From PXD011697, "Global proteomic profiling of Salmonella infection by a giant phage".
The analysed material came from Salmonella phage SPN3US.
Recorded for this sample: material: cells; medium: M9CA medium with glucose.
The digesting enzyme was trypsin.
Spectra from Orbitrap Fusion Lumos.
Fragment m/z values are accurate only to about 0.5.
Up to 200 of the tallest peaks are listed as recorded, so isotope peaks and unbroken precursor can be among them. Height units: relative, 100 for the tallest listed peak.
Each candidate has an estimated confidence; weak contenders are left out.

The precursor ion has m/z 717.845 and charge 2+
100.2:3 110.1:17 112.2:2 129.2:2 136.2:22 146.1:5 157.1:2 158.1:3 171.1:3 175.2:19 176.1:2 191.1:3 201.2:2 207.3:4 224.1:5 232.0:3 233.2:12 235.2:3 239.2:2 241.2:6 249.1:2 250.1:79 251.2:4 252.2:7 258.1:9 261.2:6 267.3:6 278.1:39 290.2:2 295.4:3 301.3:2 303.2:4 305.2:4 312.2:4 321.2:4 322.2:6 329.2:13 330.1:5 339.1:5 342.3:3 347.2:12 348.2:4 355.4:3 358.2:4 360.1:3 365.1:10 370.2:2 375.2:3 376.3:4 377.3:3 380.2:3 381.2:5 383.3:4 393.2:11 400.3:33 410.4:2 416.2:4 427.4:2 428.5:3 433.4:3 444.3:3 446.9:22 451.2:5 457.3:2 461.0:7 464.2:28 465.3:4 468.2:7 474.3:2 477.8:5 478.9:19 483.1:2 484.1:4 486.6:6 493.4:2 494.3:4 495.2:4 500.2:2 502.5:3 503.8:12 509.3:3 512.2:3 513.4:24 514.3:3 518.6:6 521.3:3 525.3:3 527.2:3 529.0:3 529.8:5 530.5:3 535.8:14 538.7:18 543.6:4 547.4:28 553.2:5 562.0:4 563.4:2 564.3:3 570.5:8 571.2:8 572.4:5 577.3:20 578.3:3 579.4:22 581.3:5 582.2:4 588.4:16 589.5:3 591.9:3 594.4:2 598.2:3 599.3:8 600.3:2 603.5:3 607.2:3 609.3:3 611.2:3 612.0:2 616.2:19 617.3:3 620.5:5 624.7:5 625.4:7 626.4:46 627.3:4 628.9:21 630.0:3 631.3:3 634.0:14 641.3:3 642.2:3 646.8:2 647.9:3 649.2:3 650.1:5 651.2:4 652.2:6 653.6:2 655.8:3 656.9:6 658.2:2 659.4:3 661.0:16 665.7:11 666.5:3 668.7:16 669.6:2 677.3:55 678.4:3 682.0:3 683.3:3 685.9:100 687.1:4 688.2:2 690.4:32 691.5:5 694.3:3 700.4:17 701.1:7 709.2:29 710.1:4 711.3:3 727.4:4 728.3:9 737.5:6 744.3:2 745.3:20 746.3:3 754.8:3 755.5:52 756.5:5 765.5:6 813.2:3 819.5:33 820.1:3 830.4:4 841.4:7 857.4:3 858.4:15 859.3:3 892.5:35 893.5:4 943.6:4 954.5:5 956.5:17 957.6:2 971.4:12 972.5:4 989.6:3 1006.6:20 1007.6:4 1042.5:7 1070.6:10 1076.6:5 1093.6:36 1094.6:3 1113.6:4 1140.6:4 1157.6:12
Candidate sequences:
1. NYSNHELIAAM[Oxidation]R, firm
PTMs: oxidation on M11 | Elemental formula: C60H95N19O20S | Calculated mass: 1433.6721 Da | Share of listed intensity explained: 34% | Bonds covered: 11 of 11 | From protein: Uncharacterized protein (SPN3US_0031, G5DEC4) | Position in protein: 285-296 | Organism: Salmonella phage | Neutral mass: 1433.675 Da
Fragment ions: 175.2 -> y(1); 322.2 -> y(2); 393.2 -> y(3); 464.2 -> y(4); 577.3 -> y(5); 690.4 -> y(6); 819.5 -> y(7); 956.5 -> y(8); 478.9 -> y(8)^2; 1070.6 -> y(9); 535.8 -> y(9)^2; 1157.6 -> y(10); 579.4 -> y(10)^2; 661.0 -> y(11)^2; 278.1 -> b(2); 365.1 -> b(3); 616.2 -> b(5); 745.3 -> b(6); 858.4 -> b(7); 971.4 -> b(8); 1042.5 -> b(9); 1113.6 -> b(10); 261.2 -> b(2)-17; 347.2 -> b(3)-18; 598.2 -> b(5)-18; 599.3 -> b(5)-17; 728.3 -> b(6)-17; 841.4 -> b(7)-17; 250.1 -> a(2); 451.2 -> a(4); 110.1 -> H immonium; 136.2 -> Y immonium; 465.3 -> y(4) 13C; 578.3 -> y(5) 13C; 600.3 -> b(5)-17 13C; 617.3 -> b(5) 13C; 691.5 -> y(6) 13C; 746.3 -> b(6) 13C; 859.3 -> b(7) 13C; 957.6 -> y(8) 13C; 972.5 -> b(8) 13C